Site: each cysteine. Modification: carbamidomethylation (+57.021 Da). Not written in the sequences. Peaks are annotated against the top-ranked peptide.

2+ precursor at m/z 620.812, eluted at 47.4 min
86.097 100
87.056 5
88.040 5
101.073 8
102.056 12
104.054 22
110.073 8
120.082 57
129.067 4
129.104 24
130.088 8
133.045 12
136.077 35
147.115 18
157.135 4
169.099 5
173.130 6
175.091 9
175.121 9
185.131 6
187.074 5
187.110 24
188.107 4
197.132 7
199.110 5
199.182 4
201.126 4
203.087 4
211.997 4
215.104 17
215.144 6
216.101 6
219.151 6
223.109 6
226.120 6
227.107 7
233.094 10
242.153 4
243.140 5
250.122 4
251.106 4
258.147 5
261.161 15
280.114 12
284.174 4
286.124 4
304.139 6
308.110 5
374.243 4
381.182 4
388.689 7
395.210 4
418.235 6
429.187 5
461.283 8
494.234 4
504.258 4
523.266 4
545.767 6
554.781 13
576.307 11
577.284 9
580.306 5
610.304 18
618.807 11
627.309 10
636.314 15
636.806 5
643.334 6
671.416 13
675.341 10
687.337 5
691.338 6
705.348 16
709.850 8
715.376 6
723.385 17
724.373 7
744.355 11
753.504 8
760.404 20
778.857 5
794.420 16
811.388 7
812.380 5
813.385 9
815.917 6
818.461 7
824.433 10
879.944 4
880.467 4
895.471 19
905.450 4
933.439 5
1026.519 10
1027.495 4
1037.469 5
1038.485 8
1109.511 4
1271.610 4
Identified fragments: 175.121: y1 +R, 395.210: y3 +GY, 523.266: y4 +Q, 610.304: y5 +S, 723.385: y6 +L, 794.420: y7 +A, 895.471: y8 +T, 1026.519: y9 +M, 215.104: b2 +DV, 554.781: y10-NH3++, 429.187: b4-H2O, 88.040: a1, 187.110: a2, 86.097: immonium L/I, 101.073: immonium Q, 104.054: immonium M, 136.077: immonium Y
Sequence: DVMTALSQGYR
Certainty: very high, 99%
Other contenders: none close
Mods: none; Monoisotopic mass: 1239.5918 Da; Bond coverage: 8 of 10; From protein: Tyrosine-protein kinase Lyn (LYN, P07948); Residues: 451-461; Observed mass: 1239.609 Da; Residues whose order the peaks leave open: D1-V2, G9-Y10

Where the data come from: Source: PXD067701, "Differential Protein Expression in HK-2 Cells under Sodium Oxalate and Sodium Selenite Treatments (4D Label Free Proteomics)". Sample source (organism): Homo sapiens. Digestion enzyme: trypsin. Spectra were acquired by HCD fragmentation; the instrument was Q Exactive.